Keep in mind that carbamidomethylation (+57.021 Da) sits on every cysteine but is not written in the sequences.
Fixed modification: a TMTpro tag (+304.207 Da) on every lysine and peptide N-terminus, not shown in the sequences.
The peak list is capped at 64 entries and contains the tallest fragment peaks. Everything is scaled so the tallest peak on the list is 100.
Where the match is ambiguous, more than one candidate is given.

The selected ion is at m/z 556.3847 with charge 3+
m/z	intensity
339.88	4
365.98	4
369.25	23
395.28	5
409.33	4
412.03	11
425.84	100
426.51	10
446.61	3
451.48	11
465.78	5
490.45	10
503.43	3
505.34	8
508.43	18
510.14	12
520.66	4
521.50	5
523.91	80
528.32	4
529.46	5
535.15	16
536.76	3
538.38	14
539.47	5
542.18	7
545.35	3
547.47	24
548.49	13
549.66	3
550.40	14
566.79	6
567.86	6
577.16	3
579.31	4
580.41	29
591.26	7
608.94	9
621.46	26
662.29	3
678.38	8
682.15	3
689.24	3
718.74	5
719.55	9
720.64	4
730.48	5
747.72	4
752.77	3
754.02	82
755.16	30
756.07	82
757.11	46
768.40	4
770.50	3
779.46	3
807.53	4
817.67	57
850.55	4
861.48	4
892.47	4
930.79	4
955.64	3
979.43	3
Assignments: 451.48: y(1) | 508.43: y(2) | 621.46: y(3) | 817.67: y(5) | 409.33: y(5)++ | 369.25: b(1)++ | 850.55: b(2) | 425.84: b(2)++ | 523.91: b(4)++ | 580.41: b(5)++ | 608.94: b(6)++ | 490.45: y(2)-H2O
Likeliest peptide: KIPVLGK
Assignment confidence: 0.99
Mods: only the fixed ones; Monoisotopic mass: 1666.1327 Da; Precursor mass error: -0.3 ppm; Share of listed intensity explained: 41%; Bonds covered: 5 of 6; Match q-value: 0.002; Source protein: WD repeat-containing protein 19 (WDR19, Q8NEZ3); Location: 131-137; Measured neutral mass: 1666.132 Da

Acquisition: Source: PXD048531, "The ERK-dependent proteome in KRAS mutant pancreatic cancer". The sample was taken from Homo sapiens. The study maps ERK-dependent protein and phosphosite changes in KRAS mutant pancreatic cancer cell lines treated with the selective ERK1/2 inhibitor SCH772984 or DMSO for 1 and 24 h. Each cell line forms one TMTpro 16-plex set (quadruplicates per condition and time), fractionated by high-pH reversed phase and analysed for global proteome and Fe-NTA/TiO2-enriched phosphoproteome. The sample: material: cultured cells; health: pancreatic ductal adenocarcinoma (KRAS mutant); extract: total peptides (global proteome); multiplexed conditions: SCH772984 1 uM vs vehicle (DMSO), 1 h and 24 h; fraction: 15. Proteolysis was carried out with trypsin. Spectra were acquired by CID fragmentation; the instrument was Orbitrap Fusion Lumos. Fragment m/z values are accurate only to about 0.5.